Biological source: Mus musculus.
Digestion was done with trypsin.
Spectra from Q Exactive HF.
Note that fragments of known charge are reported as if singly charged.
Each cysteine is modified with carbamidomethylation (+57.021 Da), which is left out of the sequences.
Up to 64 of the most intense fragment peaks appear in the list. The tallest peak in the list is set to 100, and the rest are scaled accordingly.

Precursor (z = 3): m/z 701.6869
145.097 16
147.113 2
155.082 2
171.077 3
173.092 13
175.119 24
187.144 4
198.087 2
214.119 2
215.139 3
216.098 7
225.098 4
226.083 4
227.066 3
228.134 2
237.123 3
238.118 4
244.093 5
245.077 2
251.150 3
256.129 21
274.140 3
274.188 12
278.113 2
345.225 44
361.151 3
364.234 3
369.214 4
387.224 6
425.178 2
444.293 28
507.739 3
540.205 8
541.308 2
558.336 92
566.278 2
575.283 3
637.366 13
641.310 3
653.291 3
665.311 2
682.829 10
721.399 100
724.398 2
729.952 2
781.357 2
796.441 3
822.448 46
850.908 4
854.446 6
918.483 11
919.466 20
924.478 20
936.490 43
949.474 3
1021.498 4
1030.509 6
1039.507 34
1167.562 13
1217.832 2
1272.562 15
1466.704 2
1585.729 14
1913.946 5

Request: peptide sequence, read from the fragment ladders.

In neutral form, the 3+ precursor at m/z 701.6869 has a mass of 2102.039 Da.

y-ion series, C-terminus onward, starting at 19.018 (water plus a proton):
y1 175.119: +156.101 = R
y2 274.188: +99.069 = V
y3 345.225: +71.037 = A
y4 444.293: +99.068 = V
y5 558.336: +114.043 = N
y6 721.399: +163.063 = Y
y7 822.448: +101.049 = T
y8 936.490: +114.042 = N
Subtract the last y ion from the whole peptide (MH+): 1166.56 = unidentified residues

b series, reading in from the N-terminus, initial value a proton (1.007):
b2 173.092: +172.085 = perhaps A + T (order unknown)
b3 274.140: +101.048 = T
b4 387.224: +113.084 = L/I
b6 637.366: +250.142 = perhaps H + L/I (order unknown)
b7 724.398: +87.032 = S
b9 924.478: +200.080 = perhaps A + E (order unknown)
b10 1039.507: +115.029 = D
b11 1167.562: +128.055 = Q

The steps fix <172.085>TL<250.142>S<200.080>DQNTYNVAVR, where a mass stands for residues that they leave open. L stands for leucine or isoleucine, which have the same mass.

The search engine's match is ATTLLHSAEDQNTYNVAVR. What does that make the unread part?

172.085: AT, 172.085 by calculation
250.142: LH, 250.143 by calculation
200.080: AE, 200.080 by calculation
Peptide mass: 2102.039 Da (calculated).

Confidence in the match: secure
Identified fragments: a2 145.097, b2-H2O 155.082, b2 173.092, y1 175.119, internal-TL-CO 187.144, internal-NT-H2O 198.087, internal-NV 214.119, internal-TL 215.139, internal-NT 216.098, internal-HS 225.098, internal-ED-H2O 227.066, internal-DQ 244.093, internal-ED 245.077, internal-LH 251.150, b3-H2O 256.129, b3 274.140, y2 274.188, internal-YN 278.113, y3 345.225, internal-LLH 364.234, b4-H2O 369.214, b4 387.224, internal-HSAE 425.178, y4 444.293, y5-NH3 541.308, y5 558.336, b11-H2O^2 575.283, b6 637.366, b12^2 641.310, b13-H2O^2 682.829, y6 721.399, b7 724.398, y7 822.448, y8-H2O 918.483, y8-NH3 919.466, b9 924.478, y8 936.490, b10-H2O 1021.498, b10 1039.507, b11 1167.562, y14-H2O 1585.729, y17-NH3 1913.946